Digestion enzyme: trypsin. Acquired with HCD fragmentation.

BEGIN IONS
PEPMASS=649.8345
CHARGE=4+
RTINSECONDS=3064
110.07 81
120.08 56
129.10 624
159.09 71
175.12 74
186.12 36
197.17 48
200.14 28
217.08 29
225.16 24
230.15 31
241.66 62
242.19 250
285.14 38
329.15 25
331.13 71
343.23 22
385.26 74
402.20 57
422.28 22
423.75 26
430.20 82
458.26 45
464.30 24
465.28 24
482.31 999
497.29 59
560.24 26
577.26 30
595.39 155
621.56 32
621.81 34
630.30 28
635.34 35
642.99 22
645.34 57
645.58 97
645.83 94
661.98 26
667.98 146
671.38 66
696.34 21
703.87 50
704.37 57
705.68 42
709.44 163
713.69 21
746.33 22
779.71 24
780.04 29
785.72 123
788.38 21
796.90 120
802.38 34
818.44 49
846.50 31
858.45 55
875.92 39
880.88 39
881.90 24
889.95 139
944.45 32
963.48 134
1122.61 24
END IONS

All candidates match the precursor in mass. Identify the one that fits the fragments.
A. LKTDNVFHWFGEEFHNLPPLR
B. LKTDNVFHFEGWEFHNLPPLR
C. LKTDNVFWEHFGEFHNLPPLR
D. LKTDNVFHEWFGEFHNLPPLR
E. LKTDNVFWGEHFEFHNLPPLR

E: LKTDNVFWGEHFEFHNLPPLR.

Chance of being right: 0.99
Peak annotations: 110.07 imm(H), 120.08 imm(F), 159.09 imm(W), 175.12 y1, 217.08 int. TD, 225.16 b2-NH3, 230.15 int. KT, 241.66 y4++, 242.19 b2, 285.14 int. HF, 329.15 int. DNV, 331.13 int. TDN, 343.23 b3, 385.26 y3, 423.75 y7++, 430.20 int. TDNV, 458.26 b4, 464.30 y4-H2O, 465.28 y4-NH3, 482.31 y4, 497.29 y8++, 595.39 y5, 621.56 y20++++, 621.81 y20++++ 13C, 635.34 y10++, 645.34 precursor-H2O++++, 645.58 precursor-NH3++++, 645.83 precursor-NH3++++ 13C, 667.98 b16+++, 671.38 b6, 703.87 y11++, 704.37 y11++ 13C, 705.68 b17+++, 709.44 y6, 713.69 y17+++, 785.72 y19+++, 788.38 y13-NH3++, 796.90 y13++, 802.38 b13++, 818.44 b7, 846.50 y7, 875.92 b14++, 889.95 y14++, 944.45 b15++, 963.48 y15++, 1122.61 y9